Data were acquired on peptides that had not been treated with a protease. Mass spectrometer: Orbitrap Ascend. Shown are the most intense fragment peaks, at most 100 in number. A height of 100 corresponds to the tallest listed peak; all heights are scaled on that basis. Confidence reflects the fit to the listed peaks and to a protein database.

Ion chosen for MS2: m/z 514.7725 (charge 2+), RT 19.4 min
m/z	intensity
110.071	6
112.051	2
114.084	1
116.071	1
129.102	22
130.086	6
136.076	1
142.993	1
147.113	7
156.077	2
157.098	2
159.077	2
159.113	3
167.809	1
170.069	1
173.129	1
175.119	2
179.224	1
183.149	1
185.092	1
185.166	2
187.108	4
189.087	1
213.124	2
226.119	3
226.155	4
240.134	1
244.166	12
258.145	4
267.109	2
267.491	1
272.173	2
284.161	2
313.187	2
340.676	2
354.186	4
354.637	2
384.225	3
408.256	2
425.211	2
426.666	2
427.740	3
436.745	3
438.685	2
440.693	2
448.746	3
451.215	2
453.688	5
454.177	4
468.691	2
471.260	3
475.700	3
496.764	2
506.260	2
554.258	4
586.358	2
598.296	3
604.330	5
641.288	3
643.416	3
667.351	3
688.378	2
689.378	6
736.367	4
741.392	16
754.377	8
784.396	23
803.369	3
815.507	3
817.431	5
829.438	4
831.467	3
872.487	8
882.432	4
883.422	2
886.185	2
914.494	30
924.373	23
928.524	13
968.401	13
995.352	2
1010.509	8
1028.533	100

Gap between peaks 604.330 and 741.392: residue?
The match is histidine (H): gap 137.062, residue mass 137.059.

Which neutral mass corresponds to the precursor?
The calculation (m/z − 1.00728) × 2 returns 1027.530 Da.

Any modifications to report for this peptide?
No.

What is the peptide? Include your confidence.
SSLHESIQK
P(correct): 99%

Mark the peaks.
parent (1028.533) | y1-H2O (129.102) | y6 (741.392) | b7 (754.377) | y1 (147.113) | y1-NH3 (130.086) | imm H (110.071) | y5 (604.330) | b8 (882.432) | b7-H2O (736.367) | y2-NH3 (258.145) | b5 (554.258) | y7++ (427.740) | y8++ (471.260) | b6 (641.288) | parent-NH3++ (506.260) | b4 (425.211)